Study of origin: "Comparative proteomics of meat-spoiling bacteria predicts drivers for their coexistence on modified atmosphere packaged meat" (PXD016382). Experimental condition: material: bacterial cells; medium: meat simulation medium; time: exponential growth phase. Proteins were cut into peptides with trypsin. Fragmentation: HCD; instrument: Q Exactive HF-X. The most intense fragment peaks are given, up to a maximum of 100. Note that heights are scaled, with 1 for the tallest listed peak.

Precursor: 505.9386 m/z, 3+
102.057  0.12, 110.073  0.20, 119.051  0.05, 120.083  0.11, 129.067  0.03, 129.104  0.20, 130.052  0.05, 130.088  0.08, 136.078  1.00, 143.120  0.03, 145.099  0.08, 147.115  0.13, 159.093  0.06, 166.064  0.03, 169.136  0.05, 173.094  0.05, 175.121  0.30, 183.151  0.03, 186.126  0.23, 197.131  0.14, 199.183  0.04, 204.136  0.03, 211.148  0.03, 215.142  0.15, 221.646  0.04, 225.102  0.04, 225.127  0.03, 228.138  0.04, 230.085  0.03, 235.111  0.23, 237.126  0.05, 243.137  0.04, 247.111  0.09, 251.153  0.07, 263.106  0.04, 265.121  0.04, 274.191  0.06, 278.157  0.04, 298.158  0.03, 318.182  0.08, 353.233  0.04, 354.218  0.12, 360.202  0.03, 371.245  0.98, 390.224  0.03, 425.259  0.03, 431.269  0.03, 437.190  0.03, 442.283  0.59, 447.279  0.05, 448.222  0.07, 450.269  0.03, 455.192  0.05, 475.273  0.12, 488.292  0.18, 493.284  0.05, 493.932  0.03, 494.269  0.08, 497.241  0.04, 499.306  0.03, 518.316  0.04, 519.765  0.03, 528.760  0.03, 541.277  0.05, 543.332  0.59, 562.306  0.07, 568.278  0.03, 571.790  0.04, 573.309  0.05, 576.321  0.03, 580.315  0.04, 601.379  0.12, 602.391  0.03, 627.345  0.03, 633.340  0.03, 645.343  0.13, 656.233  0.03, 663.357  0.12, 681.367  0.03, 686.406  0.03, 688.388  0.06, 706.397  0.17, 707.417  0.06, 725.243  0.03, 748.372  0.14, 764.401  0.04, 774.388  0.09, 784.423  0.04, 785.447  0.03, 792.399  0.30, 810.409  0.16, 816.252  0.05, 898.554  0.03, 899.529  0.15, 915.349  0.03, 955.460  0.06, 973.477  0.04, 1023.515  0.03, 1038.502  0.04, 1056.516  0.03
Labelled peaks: 175.121 is y1 +R | 274.191 is y2 +V | 371.245 is y3 +P | 186.126 is y3(2+) | 442.283 is y4 +A | 221.646 is y4(2+) | 543.332 is y5 +T | 706.397 is y6 +Y | 1023.515 is y9 +STE | 243.137 is b2 +EI | 493.284 is b4 +IH | 580.315 is b5 +S | 681.367 is b6 +T | 810.409 is b7 +E | 973.477 is b8 +Y | 353.233 is y3-H2O | 354.218 is y3-NH3 | 425.259 is y4-NH3 | 688.388 is y6-H2O | 571.790 is y10-H2O(2+) | 225.127 is b2-H2O | 475.273 is b4-H2O | 562.306 is b5-H2O | 663.357 is b6-H2O | 792.399 is b7-H2O | 955.460 is b8-H2O | 1056.516 is b9-H2O | 528.760 is b9-H2O(2+) | 102.057 is a1 | 215.142 is a2 | 145.099 is TA-CO internal | 169.136 is PV-CO internal | 173.094 is TA internal | 197.131 is PV internal | 225.102 is HS internal | 237.126 is YT-CO internal | 247.111 is YT-H2O internal | 251.153 is IH internal | 265.121 is YT internal | 455.192 is HSTE internal | 110.073 is immonium H | 136.078 is immonium Y
Candidate: EIIHSTEYTAPVR, probability 0.99
PTMs: none; Chemical formula: C67H106N18O22; Calculated monoisotopic mass: 1514.7729 Da; Matched intensity: 66%; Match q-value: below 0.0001; Measured neutral mass: 1514.794 Da; Order not fixed by the main ion series: E1-I2, I3-H4
Further peaks fit a co-eluting peptide: EHNC[+57.0215]DC[+57.0215]VIGLGGGK (3+, m/z 505.90): 147.115 is y1 | 204.136 is y2 | 318.182 is y4 | 431.269 is y5 | 488.292 is y6 | 601.379 is y7 | 816.252 is b6